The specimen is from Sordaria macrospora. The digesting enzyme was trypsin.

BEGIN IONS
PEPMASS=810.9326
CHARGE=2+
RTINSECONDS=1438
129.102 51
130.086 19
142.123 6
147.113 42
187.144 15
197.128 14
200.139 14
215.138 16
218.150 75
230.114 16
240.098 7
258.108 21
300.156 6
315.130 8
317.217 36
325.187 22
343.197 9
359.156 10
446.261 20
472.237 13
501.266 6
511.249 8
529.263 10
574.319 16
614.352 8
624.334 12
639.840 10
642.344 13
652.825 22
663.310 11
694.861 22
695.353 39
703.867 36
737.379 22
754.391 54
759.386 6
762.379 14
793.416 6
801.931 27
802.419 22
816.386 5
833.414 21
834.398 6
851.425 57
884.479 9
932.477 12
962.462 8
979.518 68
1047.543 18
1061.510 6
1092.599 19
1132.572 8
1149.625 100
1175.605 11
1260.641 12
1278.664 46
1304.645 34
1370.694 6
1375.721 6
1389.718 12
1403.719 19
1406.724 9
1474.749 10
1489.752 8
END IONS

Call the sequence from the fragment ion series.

The precursor at m/z 810.9326, charge 2+, has a neutral mass of 1619.851 Da.

y ladder as read from the C-terminus, with water plus a proton (19.018) as the base:
y1 147.113: +128.095 = K
y2 218.150: +71.037 = A
y3 317.217: +99.067 = V
y4 446.261: +129.044 = E
y5 574.319: +128.058 = Q
y6 737.379: +163.060 = Y
y7 851.425: +114.046 = N
y8 979.518: +128.093 = K
y9 1092.599: +113.081 = L/I
y10 1149.625: +57.026 = G
y11 1278.664: +129.039 = E
y12 1406.724: +128.060 = Q
Beyond the last y ion, up to the whole peptide (MH+): 214.13 = possibly L/I + T

b ions read from the N-terminal end; the starting point is a proton (1.007):
b2 215.138: +214.131 = possibly L/I + T
b3 343.197: +128.059 = Q
b4 472.237: +129.040 = E
b5 529.263: +57.026 = G
b6 642.344: +113.081 = L/I
b8 884.479: +242.135 = possibly E + L/I, or K + N
b9 1047.543: +163.064 = Y
b10 1175.605: +128.062 = Q
b11 1304.645: +129.040 = E
b12 1403.719: +99.074 = V
b13 1474.749: +71.030 = A
MH+ less water exceeds the last b ion by 128.10, corresponding to K

These singly charged ions give only part of the sequence: {214.131}QEGLKNYQEVAK. Each L may be isoleucine.

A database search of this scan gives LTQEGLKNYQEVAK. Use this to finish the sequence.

Gap 214.131 -> LT (214.132)
Its calculated mass is 1619.852 Da, and the precursor gives 1619.851.

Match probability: 99%
Interpreted peaks: y(10)+ 1149.625 | y(2)+ 218.150 | y(8)+ 979.518 | y(7)+ 851.425 | y(13)++ 754.391 | y(1)-H2O+ 129.102 | y(11)+ 1278.664 | y(1)+ 147.113 | y(12)-NH3++ 695.353 | y(3)+ 317.217 | y(12)++ 703.867 | b(11)+ 1304.645 | precursor-H2O++ 801.931 | y(6)+ 737.379 | precursor-NH3++ 802.419 | b(11)++ 652.825 | b(3)-H2O+ 325.187 | y(12)-H2O++ 694.861 | QE internal 258.108 | y(7)-H2O+ 833.414 | y(4)+ 446.261 | y(9)+ 1092.599 | y(1)-NH3+ 130.086 | b(12)+ 1403.719 | b(9)+ 1047.543 | y(5)+ 574.319 | TQ internal 230.114 | b(2)+ 215.138 | a(2)+ 187.144 | b(2)-H2O+ 197.128 | y(2)-H2O+ 200.139 | b(6)+ 642.344 | b(4)+ 472.237 | b(6)-H2O+ 624.334 | b(10)+ 1175.605 | b(13)+ 1474.749 | b(5)+ 529.263 | TQE internal 359.156 | y(11)++ 639.840 | y(12)+ 1406.724 | b(8)+ 884.479 | b(3)+ 343.197 | a(6)+ 614.352 | y(13)-H2O+ 1489.752 | QEG internal 315.130 | b(5)-H2O+ 511.249 | QE-H2O internal 240.098 | y(7)-NH3+ 834.398 | a(5)+ 501.266 | EGL internal 300.156 | a(12)+ 1375.721